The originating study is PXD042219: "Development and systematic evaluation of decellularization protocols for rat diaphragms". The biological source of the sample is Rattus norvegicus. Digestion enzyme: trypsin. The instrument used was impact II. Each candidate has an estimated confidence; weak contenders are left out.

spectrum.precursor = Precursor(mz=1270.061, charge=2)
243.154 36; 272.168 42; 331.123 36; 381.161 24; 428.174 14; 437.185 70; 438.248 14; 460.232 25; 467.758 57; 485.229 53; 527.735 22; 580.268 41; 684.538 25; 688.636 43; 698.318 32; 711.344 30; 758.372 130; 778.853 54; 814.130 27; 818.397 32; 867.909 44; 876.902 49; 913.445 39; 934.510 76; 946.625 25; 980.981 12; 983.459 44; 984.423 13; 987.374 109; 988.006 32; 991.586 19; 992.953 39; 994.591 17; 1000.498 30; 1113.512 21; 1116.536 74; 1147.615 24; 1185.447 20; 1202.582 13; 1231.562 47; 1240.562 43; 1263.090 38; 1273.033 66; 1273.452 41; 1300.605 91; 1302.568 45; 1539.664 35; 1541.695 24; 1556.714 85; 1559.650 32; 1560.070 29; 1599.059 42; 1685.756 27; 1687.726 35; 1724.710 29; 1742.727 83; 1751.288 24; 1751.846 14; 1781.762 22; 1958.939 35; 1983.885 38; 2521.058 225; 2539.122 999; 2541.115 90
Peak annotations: y2 +PR = 272.168, y4 +MG = 460.232, y7 +P(+15.99)GQ = 758.372, y16²⁺ = 778.853, y18 +GE = 1742.727, y20 +P(+15.99)K = 1983.885, b4 = 331.123, b5 +P = 428.174, b11 = 983.459, b14 +P(+15.99)GS = 1240.562, b17 +P(+15.99)GE = 1539.664, b20 +NGA = 1781.762, y18-H2O = 1724.710, p = 2539.122
Match: GDTGPAGP(+15.99)KGEP(+15.99)GSP(+15.99)GENGAP(+15.99)GQMGPR, probability 35%; something unlisted, probability 65%